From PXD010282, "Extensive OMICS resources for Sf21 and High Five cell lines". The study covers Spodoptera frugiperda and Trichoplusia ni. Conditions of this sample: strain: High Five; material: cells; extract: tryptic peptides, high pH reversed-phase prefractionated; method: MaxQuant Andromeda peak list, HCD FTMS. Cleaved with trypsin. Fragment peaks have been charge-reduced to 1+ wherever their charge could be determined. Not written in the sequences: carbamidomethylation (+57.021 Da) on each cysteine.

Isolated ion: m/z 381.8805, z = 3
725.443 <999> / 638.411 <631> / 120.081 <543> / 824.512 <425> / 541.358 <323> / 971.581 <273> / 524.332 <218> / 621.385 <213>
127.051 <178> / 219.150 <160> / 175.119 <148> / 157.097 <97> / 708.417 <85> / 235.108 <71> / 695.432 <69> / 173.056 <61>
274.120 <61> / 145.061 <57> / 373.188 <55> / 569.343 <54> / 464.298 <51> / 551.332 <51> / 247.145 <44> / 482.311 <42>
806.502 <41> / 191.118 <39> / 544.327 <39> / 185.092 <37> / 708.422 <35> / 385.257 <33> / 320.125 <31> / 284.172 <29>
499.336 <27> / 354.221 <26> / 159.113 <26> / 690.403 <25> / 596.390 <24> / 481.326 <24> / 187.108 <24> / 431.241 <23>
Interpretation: GDFVSPPLRR (99%)
Chemical formula: C51H82N16O14; Calculated mass: 1142.6196 Da; Precursor mass error: +0.0 ppm; Explained intensity: 84%; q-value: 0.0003; Precursor neutral mass: 1142.620 Da; Stretches of unproven order: G1-D2, P7-R9
Peak annotations:
mz,ion
175.119,y1
541.358,y4
638.411,y5
725.443,y6
824.512,y7
971.581,y8
173.056,b2
320.125,b3
524.332,y4-NH3
621.385,y5-NH3
708.417,y6-NH3
354.221,y6-H2O^2
806.502,y7-H2O
145.061,a2
157.097,int. SP-CO
159.113,int. VS-CO
185.092,int. SP
187.108,int. VS
219.150,int. FV-CO
247.145,int. FV
464.298,int. PPLR
120.081,immonium F